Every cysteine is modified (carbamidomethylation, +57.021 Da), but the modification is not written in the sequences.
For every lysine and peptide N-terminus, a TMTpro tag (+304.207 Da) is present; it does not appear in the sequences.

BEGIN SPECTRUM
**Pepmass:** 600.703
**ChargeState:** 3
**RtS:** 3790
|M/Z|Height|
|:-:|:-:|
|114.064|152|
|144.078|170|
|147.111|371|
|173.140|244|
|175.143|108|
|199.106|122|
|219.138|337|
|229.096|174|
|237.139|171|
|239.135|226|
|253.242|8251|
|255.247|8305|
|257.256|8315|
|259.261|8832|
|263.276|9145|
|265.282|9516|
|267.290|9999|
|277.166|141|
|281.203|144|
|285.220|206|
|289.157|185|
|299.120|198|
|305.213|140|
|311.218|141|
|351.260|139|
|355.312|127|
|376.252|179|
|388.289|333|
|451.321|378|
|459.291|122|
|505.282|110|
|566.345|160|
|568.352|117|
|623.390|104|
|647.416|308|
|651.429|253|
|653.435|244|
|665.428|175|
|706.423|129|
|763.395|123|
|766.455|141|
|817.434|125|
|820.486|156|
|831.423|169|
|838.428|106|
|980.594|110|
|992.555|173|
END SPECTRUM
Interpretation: AKPETVDK (0.90)
Mods: only the fixed ones | Molecular formula: C62[13C]21H141N13[15N]6O23 | Share of listed intensity explained: 3% | Cleavages seen: 6 of 7 | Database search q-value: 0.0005 | Protein: 3-ketodihydrosphingosine reductase (Kdsr, G3HD45)
Identified fragments: y1+ at 451.321, y2+ at 566.345, y3+ at 665.428, y4+ at 766.455, y6+ at 992.555, b1+ at 376.252, b5++ at 568.352, y3-H2O+ at 647.416, tag ion at 305.213

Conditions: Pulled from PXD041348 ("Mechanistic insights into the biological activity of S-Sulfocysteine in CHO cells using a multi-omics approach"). In terms of species, the sample is from Cricetulus griseus. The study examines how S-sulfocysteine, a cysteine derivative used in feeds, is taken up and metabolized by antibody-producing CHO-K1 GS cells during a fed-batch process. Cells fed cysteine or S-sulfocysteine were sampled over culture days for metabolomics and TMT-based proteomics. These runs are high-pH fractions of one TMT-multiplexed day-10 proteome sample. Sample conditions: run type: fraction series; strain: CHO-K1 GS; material: cells; extract: tryptic peptides, high pH reversed-phase fraction; fraction: fraction 3. The protease used was trypsin. The measurements were made on timsTOF Pro.